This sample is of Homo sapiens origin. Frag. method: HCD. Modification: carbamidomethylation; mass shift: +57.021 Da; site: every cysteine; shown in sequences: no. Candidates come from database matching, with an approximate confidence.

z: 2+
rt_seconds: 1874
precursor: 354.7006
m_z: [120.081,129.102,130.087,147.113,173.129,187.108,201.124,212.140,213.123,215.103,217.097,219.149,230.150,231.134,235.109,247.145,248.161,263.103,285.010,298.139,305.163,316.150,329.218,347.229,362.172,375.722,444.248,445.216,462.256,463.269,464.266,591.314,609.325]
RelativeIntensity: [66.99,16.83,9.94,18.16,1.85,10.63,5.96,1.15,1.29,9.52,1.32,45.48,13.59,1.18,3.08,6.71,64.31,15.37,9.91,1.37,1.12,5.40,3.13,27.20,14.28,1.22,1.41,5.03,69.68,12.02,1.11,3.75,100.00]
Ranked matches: {"VFDVTK": "99%"}
Formula: C33H53N7O10
Calculated mass: 707.3854 Da
Share of listed intensity explained: 94%
Backbone bonds with an ion: 5 of 5
Observed mass: 707.387 Da
Order taken from the database: none
Interpreted peaks: 120.08 imm F, 129.10 y(1)-H2O, 130.09 y(1)-NH3, 147.11 y(1), 173.13 int. VT-CO, 187.11 int. DV-CO, 201.12 int. VT, 215.10 int. DV, 219.15 a(2), 230.15 y(2)-H2O, 231.13 y(2)-NH3, 235.11 int. FD-CO, 247.15 b(2), 248.16 y(2), 263.10 int. FD, 298.14 int. DVT-H2O, 305.16 y(5)^2, 316.15 int. DVT, 329.22 y(3)-H2O, 347.23 y(3), 362.17 b(3), 444.25 y(4)-H2O, 462.26 y(4), 591.31 y(5)-H2O, 609.33 y(5)